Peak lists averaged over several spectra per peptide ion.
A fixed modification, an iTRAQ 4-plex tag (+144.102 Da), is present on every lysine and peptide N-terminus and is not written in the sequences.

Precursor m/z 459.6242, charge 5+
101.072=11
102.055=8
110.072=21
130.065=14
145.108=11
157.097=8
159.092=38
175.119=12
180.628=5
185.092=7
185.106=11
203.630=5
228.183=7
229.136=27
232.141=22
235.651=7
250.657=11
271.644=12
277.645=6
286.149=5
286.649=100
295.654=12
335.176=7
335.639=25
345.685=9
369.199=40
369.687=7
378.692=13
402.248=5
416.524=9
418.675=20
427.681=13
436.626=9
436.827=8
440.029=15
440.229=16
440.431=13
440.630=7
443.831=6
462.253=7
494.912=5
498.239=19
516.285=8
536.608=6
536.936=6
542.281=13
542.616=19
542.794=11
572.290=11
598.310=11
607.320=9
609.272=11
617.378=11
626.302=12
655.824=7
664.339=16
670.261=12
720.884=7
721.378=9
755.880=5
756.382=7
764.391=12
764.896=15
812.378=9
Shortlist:
1. RSS(+79.97)DPSLNEKWQEHGR | tentative, 50%
2. RS(+79.97)SDPSLNEKWQEHGR | tentative, 50%
The site of the modification is ambiguous.
From protein: Phosphatidylinositol-3,5-bisphosphate 3-phosphatase MTMR3 (Mtmr3, Q8K296) | Protein positions: 631-646
What each peak is (top candidate): {"b4-H3PO4++": 286.65, "y3": 369.20, "immonium W": 159.09, "b3-H3PO4++": 229.14, "b4++": 335.64, "y2": 232.14, "immonium H": 110.07, "b6-H2O++": 418.68, "y4": 498.24, "y12+++ isotope": 542.62, "y9++": 664.34, "precursor-H3PO4^5 isotope": 440.23, "y11++ isotope": 764.90, "precursor-H3PO4^5": 440.03, "b6-H3PO4++": 378.69, "precursor-H3PO4^5 2nd isotope": 440.43, "y12+++": 542.28, "b6++": 427.68, "b4": 670.26, "y5": 626.30, "y11++": 764.39, "y1": 175.12, "tag ion": 145.11, "y3++": 185.11, "y8-H2O++": 598.31, "b4-H3PO4": 572.29, "immonium Q": 101.07, "y7++": 542.79, "y5-NH3": 609.27, "y6": 812.38, "y10++ isotope": 721.38, "y8++": 607.32, "internal NEK": 516.29, "internal PS-CO": 157.10, "immonium E": 102.06, "b6-H3PO4": 756.38, "internal PS": 185.09, "y10++": 720.88, "b5-H3PO4++": 335.18, "y9-NH3++": 655.82, "precursor-H3PO4^5 3rd isotope": 440.63, "y11-NH3++": 755.88, "internal EK": 402.25, "b10+++": 494.91}

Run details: The material is from Mus musculus. The spectra were recorded with HCD fragmentation.